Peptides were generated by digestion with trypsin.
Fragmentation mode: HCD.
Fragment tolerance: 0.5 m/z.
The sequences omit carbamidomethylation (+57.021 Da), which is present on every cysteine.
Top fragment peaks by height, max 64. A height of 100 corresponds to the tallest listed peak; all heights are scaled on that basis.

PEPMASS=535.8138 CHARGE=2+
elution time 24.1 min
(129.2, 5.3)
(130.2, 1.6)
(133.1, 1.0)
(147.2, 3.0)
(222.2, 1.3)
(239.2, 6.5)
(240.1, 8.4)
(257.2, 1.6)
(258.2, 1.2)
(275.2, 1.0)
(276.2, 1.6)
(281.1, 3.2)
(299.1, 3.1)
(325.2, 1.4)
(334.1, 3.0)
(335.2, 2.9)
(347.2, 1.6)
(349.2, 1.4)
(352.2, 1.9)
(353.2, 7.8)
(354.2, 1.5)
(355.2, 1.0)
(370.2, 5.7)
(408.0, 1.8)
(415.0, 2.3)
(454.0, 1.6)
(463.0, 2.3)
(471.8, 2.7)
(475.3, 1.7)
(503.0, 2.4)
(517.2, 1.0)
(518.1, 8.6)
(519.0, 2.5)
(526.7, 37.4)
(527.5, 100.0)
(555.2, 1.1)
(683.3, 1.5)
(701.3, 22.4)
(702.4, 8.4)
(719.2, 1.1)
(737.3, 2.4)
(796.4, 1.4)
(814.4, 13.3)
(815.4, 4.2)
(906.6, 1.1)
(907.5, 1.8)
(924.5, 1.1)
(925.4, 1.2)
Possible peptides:
  QKLPEKAEK (99%)
Monoisotopic mass: 1069.6132 Da | Precursor mass error: -0.1 ppm | Matched intensity: 43% | Bonds covered: 4 of 8 | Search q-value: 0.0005 | Neutral mass: 1069.613 Da | Stretches of unproven order: P4-E8
Peaks accounted for:
- 147.2: y1 +K
- 701.3: y6
- 814.4: y7 +L
- 471.8: y8++ +K
- 370.2: b3 +QKL
- 129.2: y1-H2O
- 239.2: b2-H2O
- 240.1: b2-NH3
- 353.2: b3-NH3
- 526.7: precursor-H2O++
- 354.2: b3-NH3 isotope
- 702.4: y6 isotope
- 815.4: y7 isotope